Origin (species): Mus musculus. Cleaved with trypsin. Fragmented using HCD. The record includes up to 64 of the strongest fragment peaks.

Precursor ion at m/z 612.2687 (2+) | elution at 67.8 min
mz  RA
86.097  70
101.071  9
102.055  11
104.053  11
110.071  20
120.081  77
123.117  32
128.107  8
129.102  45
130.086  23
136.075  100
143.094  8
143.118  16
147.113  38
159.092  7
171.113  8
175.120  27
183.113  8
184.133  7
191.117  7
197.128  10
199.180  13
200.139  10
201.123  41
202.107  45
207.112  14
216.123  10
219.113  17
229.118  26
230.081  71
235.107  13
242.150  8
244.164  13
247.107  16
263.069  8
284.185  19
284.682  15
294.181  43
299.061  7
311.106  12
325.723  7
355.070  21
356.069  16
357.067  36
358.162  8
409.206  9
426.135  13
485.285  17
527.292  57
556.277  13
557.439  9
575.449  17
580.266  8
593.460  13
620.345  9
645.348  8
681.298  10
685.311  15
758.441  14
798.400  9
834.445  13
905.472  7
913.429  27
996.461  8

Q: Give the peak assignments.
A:
147.11,y1
294.18,y2
409.21,y3
556.28,y4
685.31,y5
798.40,y6
913.43,y7
311.11,b2
426.14,b3
129.10,y1-H2O
130.09,y1-NH3
996.46,y8-CH4SO
247.11,b2-CH4SO
580.27,prec-CH4SO++
358.16,int(DIE)
86.10,Imm-L/I
102.06,Imm-E
104.05,Imm-M
120.08,Imm-F
136.08,Imm-Y

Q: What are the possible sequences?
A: YM(ox)DIEFDFK [0.99]

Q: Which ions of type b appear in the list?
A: b2 and b3.